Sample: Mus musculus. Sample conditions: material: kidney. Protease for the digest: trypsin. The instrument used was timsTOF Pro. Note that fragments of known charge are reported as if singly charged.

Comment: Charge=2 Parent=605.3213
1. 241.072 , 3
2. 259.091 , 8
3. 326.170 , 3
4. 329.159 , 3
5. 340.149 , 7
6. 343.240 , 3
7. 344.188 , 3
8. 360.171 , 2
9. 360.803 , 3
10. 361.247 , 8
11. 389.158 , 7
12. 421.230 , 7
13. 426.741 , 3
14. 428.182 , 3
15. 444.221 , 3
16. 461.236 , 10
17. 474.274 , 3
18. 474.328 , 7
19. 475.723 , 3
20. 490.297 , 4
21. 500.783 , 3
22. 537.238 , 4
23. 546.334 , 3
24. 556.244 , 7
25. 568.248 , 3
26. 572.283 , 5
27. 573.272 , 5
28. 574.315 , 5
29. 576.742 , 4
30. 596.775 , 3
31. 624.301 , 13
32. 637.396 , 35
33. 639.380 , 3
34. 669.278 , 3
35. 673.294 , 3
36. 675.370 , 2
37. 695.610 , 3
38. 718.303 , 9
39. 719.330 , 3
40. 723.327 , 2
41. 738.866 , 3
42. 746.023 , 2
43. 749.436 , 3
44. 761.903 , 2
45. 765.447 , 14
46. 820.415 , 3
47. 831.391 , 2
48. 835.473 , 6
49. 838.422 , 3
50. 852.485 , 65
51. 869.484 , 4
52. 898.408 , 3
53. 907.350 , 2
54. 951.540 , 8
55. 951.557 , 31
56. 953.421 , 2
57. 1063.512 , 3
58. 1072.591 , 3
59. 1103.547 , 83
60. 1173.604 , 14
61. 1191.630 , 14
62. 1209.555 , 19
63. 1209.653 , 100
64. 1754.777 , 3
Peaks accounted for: y(2) at 361.247 | y(3) at 474.328 | y(4) at 637.396 | y(5) at 765.447 | y(6) at 852.485 | y(6)^2 at 426.741 | y(7) at 951.557 | b(2) at 259.091 | b(8) at 1063.512 | b(3)-H2O at 340.149 | b(6)-H2O at 718.303 | b(7)-H2O at 831.391
Sequence: EEVSQYLK(hib)K, more likely than not, 80% / EEVSQYLKK(hib), less likely, 5%
The peaks do not settle the modification site.
Protein: Putative peptidyl-tRNA hydrolase PTRHD1 (Ptrhd1, D3Z4S3) | Residues: 127-135 | Observed mass: 1208.628 Da